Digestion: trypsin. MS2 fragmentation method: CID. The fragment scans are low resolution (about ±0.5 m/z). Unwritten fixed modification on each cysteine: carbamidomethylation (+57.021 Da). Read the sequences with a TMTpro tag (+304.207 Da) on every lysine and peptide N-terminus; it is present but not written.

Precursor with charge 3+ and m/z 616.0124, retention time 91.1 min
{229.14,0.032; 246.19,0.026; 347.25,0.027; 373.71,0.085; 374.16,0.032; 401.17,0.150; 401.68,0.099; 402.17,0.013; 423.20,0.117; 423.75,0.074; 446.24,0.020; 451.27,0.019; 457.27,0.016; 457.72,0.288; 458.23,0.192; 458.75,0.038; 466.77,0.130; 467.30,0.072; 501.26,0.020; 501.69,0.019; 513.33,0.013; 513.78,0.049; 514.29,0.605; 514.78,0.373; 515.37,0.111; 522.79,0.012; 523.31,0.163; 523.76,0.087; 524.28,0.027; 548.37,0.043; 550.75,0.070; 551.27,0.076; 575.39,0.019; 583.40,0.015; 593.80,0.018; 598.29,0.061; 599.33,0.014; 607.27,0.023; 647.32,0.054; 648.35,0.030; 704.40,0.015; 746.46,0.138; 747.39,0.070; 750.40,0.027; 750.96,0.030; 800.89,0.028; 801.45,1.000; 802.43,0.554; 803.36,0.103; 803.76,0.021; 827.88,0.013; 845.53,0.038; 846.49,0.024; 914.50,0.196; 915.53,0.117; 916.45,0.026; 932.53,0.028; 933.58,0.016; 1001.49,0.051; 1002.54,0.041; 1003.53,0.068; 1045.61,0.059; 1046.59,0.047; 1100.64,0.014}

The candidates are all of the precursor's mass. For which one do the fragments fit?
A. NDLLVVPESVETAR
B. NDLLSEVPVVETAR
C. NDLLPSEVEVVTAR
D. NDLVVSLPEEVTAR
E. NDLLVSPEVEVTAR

It's D: NDLVVSLPEEVTAR.

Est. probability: 99%
Fragment ions:
* 246.19 = y2
* 347.25 = y3
* 801.45 = y7
* 401.17 = y7++
* 914.50 = y8
* 457.72 = y8++
* 1001.49 = y9
* 1100.64 = y10
* 550.75 = y10++
* 647.32 = b3
* 746.46 = b4
* 373.71 = b4++
* 845.53 = b5
* 423.20 = b5++
* 932.53 = b6
* 466.77 = b6++
* 1045.61 = b7
* 523.31 = b7++
* 750.40 = b11++
* 800.89 = b12++
* 229.14 = y2-NH3
* 514.29 = b7-H2O++
* 648.35 = b3 isotope
* 747.39 = b4 isotope
* 802.43 = y7 isotope
* 846.49 = b5 isotope
* 933.58 = b6 isotope
* 1002.54 = y9 isotope
* 1046.59 = b7 isotope